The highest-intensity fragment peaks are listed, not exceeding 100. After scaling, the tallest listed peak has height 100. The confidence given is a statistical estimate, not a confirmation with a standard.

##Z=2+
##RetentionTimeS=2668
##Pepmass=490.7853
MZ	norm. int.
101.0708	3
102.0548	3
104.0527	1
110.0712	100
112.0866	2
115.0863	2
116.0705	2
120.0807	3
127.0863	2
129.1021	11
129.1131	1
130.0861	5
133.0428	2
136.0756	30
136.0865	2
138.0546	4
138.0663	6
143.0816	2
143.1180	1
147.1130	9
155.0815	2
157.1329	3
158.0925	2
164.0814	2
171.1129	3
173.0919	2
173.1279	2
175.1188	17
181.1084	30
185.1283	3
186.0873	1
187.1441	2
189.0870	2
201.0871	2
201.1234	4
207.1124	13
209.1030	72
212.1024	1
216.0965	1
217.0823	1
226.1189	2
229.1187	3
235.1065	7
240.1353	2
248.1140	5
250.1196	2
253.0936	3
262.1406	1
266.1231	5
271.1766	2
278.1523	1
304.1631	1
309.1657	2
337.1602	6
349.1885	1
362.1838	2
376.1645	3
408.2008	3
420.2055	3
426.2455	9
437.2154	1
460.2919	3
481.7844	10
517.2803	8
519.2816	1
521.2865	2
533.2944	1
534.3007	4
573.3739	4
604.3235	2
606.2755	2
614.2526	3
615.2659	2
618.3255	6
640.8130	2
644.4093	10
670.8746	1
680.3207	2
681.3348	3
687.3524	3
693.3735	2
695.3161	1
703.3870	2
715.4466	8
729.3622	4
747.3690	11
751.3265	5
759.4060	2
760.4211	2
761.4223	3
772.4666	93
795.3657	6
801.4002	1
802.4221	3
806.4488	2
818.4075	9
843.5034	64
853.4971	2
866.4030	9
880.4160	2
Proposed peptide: HAGAALTALR
Chance of being right: 99%
Formula: C42H73N15O12
Error: -0.3 ppm
Matched intensity: 64%
Backbone bonds with an ion: 8 of 9
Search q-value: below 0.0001
Observed mass: 979.556 Da
Peak labels: 175.1188: y1 +R | 460.2919: y4 +TAL | 573.3739: y5 +L | 644.4093: y6 +A | 715.4466: y7 +A | 772.4666: y8 +G | 843.5034: y9 +A | 209.1030: b2 +HA | 266.1231: b3 +G | 337.1602: b4 +A | 408.2008: b5 +A | 521.2865: b6 +L | 693.3735: b8 +TA | 806.4488: b9 +L | 158.0925: y1-NH3 | 271.1766: y2-NH3 | 248.1140: b3-H2O | 604.3235: b7-H2O | 181.1084: a2 | 309.1657: a4 | 481.7844: parent-H2O++ | 115.0863: int AA-CO | 143.0816: int AA | 155.0815: int TA-H2O | 157.1329: int AL-CO | 173.0919: int TA | 185.1283: int AL | 110.0712: imm H | 112.0866: imm R-NH3 | 129.1131: imm R

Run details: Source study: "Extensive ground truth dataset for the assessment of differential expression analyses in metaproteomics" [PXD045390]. The sample was digested using trypsin. Which instrument and fragmentation? Orbitrap Exploris 480 and HCD.